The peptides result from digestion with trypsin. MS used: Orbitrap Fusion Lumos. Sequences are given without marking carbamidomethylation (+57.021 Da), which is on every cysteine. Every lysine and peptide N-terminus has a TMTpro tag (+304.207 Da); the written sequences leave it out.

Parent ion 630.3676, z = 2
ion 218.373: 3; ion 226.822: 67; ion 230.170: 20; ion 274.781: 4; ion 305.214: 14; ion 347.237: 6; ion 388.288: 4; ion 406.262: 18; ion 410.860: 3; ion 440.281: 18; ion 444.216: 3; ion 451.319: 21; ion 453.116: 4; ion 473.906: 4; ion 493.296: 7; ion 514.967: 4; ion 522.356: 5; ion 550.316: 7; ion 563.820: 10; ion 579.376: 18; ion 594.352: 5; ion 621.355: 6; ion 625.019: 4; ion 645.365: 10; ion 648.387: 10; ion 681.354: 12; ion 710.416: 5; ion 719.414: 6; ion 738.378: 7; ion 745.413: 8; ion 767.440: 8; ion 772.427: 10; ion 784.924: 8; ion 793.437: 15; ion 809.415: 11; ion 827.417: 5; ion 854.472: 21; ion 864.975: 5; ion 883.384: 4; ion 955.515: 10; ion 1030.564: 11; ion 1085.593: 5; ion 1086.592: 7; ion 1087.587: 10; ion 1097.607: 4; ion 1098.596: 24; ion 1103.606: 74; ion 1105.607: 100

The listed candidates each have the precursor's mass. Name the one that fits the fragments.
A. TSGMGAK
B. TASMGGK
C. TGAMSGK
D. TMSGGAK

Choice A, TSGMGAK.

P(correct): 99%
Ions assigned:
305.214,whole tag
406.262,b1
451.319,y1
493.296,b2
522.356,y2
550.316,b3
579.376,y3
681.354,b4
710.416,y4
738.378,b5
767.440,y5
809.415,b6
854.472,y6